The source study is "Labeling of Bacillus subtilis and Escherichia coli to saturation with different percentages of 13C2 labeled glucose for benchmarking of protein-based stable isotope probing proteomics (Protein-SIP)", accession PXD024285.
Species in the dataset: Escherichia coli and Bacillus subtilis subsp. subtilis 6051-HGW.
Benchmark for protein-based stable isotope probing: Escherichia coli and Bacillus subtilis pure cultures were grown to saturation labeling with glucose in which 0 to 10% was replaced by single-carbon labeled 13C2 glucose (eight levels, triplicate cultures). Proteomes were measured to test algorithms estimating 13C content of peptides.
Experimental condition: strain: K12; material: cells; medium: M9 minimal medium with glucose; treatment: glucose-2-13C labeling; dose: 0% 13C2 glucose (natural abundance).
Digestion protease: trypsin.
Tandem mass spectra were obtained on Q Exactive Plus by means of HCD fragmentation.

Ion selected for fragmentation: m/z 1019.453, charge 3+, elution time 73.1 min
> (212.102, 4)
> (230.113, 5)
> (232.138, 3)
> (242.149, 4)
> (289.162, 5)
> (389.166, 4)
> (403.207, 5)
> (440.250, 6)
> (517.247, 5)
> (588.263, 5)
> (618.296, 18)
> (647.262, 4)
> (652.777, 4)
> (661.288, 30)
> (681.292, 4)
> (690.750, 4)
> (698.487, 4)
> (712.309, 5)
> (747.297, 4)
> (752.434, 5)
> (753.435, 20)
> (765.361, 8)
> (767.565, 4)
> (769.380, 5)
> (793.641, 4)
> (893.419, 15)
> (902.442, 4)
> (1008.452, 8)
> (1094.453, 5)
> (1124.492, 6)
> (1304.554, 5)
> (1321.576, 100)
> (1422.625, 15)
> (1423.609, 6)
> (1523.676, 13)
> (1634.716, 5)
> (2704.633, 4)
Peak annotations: 232.138 (y_2) | 289.162 (y_3) | 403.207 (y_4) | 517.247 (y_5) | 618.296 (y_6) | 765.361 (y_7) | 893.419 (y_8) | 1008.452 (y_9) | 1321.576 (y_12) | 661.288 (y_12++) | 1422.625 (y_13) | 1523.676 (y_14) | 389.166 (b_4) | 1094.453 (b_11) | 1634.716 (b_16) | 1304.554 (y_12-NH3) | 652.777 (y_12-NH3++) | 747.297 (b_8-H2O) | 212.102 (internal-NP) | 230.113 (internal-QT) | 242.149 (internal-LQ) | 440.250 (internal-PTLQ)
ID: ATTDSGMTTNNPTLQTTPTDDQFTNNGGR
Probability correct: 0.90
Elemental formula: C122H194N38O52S
Calculated mass: 3055.3425 Da
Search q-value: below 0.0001
Residues the ladder does not order: A1-D4, S5-N11, P12-Q15, P18-D20, G28-R29